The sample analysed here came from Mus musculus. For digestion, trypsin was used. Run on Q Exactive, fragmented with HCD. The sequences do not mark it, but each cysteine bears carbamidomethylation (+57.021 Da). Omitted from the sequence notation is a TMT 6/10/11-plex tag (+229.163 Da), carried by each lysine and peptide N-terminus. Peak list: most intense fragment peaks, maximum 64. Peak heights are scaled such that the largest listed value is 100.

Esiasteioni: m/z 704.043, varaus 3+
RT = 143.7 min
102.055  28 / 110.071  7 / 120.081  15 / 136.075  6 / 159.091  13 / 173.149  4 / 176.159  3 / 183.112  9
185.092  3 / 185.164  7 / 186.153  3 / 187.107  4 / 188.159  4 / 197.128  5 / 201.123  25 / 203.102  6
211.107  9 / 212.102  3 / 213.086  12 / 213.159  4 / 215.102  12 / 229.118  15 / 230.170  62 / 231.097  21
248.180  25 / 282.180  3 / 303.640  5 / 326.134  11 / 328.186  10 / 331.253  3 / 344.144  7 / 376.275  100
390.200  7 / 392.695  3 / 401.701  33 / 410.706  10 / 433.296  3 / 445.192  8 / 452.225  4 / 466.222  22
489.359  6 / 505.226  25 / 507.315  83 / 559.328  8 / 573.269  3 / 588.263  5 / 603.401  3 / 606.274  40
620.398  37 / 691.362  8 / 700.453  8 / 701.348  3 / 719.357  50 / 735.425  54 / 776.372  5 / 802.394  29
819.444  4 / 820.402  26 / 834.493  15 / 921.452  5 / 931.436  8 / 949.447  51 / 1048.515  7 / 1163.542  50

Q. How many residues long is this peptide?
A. 14 residues in total.

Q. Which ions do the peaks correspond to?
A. y1 +K (376.275), y2 +M (507.315), y3 +L (620.398), y4 +D (735.425), y5 +V (834.493), b1 +C (390.200), b2 +D (505.226), b3 +T (606.274), b4 +L (719.357), b5 +T (820.402), b6 +E (949.447), b7 +V (1048.515), b8 +D (1163.542), b3-H2O (588.263), b4-H2O (701.348), b5-H2O (802.394), b6-H2O (931.436), a4 (691.362), a6 (921.452), internal LV-CO (185.164), internal VD-CO (187.107), internal EV-CO (201.123), internal TE-CO (203.102), internal EV-H2O (211.107), internal TE-H2O (213.086), internal LV (213.159), internal VD (215.102), internal EV (229.118), internal TE (231.097), internal EVD-H2O (326.134), internal VDL (328.186), internal EVD (344.144), internal TEVD (445.192), imm. E (102.055), cleaved tag (230.170)

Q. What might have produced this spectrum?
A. CDTLTEVDLVDLMK
Confidence: 99%

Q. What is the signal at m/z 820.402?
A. The ion observed at m/z 820.402 is b5. It represents the first 5 residues (CDTLT), charge 1+.

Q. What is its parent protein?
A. Carbonyl reductase [NADPH] 3 (Cbr3, Q8K354), residues 160 to 173.

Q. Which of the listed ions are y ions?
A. y1, y2, y3, y4 and y5.